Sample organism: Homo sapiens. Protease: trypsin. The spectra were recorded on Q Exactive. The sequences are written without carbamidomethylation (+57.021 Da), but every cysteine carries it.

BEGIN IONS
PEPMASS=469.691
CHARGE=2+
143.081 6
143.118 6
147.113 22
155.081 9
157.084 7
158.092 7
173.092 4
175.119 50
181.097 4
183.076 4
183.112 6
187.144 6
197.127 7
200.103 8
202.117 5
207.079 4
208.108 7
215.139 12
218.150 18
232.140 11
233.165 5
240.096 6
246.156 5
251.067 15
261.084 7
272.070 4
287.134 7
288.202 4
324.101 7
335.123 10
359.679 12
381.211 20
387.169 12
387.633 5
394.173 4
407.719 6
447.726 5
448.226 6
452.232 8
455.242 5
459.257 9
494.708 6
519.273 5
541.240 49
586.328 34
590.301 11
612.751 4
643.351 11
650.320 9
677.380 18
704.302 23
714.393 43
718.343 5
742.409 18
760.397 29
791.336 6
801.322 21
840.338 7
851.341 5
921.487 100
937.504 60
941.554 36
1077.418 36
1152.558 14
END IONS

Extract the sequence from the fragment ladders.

Precursor neutral mass is 937.367 Da (m/z 469.691, charge state 2+).

y ions, from the C-terminus, starting at water plus a proton (19.018):
y1 147.113: +128.095 = K
y2 218.150: +71.037 = A
y3 381.211: +163.061 = Y
y4 541.240: +160.029 = C(+57.02)
y5 704.302: +163.062 = Y
y6 791.336: +87.034 = S
What remains between the final y ion and the whole peptide (MH+)? 147.04 = M(+15.99)

The matched peptide reads M[Oxidation]SYCYAK and has a calculated mass of 937.367 Da.

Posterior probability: 0.99
Assignments: 541.240 [y4] | 704.302 [y5] | 147.113 [y1] | 381.211 [y3] | 218.150 [y2] | 387.169 [y6-H2O++] | 791.336 [y6] | 207.079 [a2]